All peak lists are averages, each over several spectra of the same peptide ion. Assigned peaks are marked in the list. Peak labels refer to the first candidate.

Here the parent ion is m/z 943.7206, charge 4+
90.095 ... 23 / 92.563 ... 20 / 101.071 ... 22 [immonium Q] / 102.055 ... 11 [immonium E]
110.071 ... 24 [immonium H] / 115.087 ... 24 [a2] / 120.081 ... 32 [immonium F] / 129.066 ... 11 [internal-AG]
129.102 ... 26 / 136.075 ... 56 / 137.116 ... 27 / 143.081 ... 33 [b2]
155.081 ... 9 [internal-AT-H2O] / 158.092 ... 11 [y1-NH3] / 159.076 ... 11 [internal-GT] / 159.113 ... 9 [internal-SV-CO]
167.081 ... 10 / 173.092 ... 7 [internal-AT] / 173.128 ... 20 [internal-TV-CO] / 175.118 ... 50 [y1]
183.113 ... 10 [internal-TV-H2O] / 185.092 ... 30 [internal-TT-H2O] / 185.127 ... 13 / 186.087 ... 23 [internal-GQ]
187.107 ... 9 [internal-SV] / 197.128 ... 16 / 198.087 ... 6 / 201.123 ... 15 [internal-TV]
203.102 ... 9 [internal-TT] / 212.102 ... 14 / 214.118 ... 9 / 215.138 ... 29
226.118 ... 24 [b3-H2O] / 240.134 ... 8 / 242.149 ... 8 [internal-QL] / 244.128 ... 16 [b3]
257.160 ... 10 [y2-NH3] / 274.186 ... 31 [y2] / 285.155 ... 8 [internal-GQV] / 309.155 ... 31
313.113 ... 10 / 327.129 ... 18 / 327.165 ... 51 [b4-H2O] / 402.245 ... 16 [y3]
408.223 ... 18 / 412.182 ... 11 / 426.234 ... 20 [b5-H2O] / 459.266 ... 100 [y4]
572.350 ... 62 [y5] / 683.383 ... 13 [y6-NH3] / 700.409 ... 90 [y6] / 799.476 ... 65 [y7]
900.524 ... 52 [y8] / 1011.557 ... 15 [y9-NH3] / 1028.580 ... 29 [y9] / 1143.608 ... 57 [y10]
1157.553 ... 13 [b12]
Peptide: AATTVN[+0.9840]GGTVHFKGEVVN[+0.9840]AACAVDAGSVDQTVQLGQVR (confidence 90%)
Calculated monoisotopic mass: 3770.8534 Da
Cleavages seen: 13 of 37
Taxon: Escherichia coli
Order taken from the database: T4-F12, K13-V28

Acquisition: organism=Escherichia coli. Tandem mass spectra were obtained by HCD.